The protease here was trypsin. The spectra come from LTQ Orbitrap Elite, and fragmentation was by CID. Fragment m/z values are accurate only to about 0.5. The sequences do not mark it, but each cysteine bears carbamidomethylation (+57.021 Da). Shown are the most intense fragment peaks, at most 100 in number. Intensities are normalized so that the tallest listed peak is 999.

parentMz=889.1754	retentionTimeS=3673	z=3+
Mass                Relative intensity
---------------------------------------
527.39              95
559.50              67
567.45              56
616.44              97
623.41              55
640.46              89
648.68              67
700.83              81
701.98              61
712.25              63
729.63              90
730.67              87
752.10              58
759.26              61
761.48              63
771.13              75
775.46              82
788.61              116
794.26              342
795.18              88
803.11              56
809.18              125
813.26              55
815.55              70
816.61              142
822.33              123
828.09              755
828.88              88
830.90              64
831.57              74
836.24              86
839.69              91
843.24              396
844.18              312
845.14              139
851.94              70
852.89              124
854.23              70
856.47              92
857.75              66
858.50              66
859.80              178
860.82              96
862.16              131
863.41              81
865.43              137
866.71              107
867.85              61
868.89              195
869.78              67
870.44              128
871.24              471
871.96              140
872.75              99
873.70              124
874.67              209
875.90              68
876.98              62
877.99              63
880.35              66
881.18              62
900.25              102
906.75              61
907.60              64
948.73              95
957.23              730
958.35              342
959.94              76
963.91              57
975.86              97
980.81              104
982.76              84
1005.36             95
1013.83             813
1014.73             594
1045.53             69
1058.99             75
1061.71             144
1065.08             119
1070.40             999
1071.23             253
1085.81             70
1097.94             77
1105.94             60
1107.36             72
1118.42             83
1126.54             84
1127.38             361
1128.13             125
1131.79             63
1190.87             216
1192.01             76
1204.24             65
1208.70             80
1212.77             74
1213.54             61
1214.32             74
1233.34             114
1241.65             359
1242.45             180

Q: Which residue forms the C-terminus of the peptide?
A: Arginine, i.e. R.

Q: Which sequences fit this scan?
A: AITQLILNLVEGSPIKLMDGGAQKR
Estimated probability: 99%

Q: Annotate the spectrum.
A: 616.44 is y6, 700.83 is y13 2+, 729.63 is y14 2+, 843.24 is y16 2+, 900.25 is y17 2+, 957.23 is y18 2+, 1013.83 is y19 2+, 1070.40 is y20 2+, 1126.54 is y21 2+, 1190.87 is y22 2+, 1241.65 is y23 2+, 828.09 is y23 3+, 527.39 is b5, 640.46 is b6, 1208.70 is b11, 623.41 is b6-NH3, 794.26 is y15 2+ or y22 3+

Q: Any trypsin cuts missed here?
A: 2: after K16 and K24.